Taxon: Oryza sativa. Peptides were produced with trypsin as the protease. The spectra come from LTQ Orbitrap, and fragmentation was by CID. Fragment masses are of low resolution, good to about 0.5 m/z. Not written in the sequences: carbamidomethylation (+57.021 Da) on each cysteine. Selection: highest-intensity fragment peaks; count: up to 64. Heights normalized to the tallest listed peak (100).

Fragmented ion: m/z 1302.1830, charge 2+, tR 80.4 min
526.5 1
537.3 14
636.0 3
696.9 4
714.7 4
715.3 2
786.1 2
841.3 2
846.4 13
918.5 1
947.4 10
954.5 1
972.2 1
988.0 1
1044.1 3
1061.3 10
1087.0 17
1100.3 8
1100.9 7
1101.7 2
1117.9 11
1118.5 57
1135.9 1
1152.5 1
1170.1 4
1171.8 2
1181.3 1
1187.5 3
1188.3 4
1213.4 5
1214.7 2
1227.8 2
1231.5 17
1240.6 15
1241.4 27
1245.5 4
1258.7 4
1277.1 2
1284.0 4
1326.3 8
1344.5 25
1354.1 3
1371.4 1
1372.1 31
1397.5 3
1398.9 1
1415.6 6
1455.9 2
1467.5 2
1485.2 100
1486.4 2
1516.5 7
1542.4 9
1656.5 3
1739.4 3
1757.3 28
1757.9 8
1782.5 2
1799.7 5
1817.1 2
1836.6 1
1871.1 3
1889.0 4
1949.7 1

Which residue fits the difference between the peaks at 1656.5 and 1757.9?
A difference of 101.4 is observed; it matches threonine (T), residue mass 101.0.

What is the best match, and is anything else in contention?
[Acetyl]-AESGQSIASDVTALIGNTPLVYLNK
Probability: 0.99

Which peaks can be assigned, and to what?
1118.5 -> y10; 1241.4 -> b13-18; 1344.5 -> y12; 1231.5 -> y11; 1087.0 -> b11; 537.3 -> y4; 846.4 -> y7; 1061.3 -> y9; 947.4 -> y8; 1542.4 -> b16; 1757.9 -> b18; 1415.6 -> y13; 1213.4 -> y11-18; 1799.7 -> y17-18; 1889.0 -> y18; 1245.5 -> y24^2+; 1188.3 -> b12; 1397.5 -> y13-18; 636.0 -> y5; 1656.5 -> b17; 786.1 -> b8; 1467.5 -> b15-18; 715.3 -> b7

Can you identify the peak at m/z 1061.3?
The peak at m/z 1061.3 is assigned to y9, which represents the last 9 residues (NTPLVYLNK), charge 1+.

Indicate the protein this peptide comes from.
Cysteine synthase (RCS3, Q9XEA8), residues 2 to 26; number of other genes with the same peptide: 2.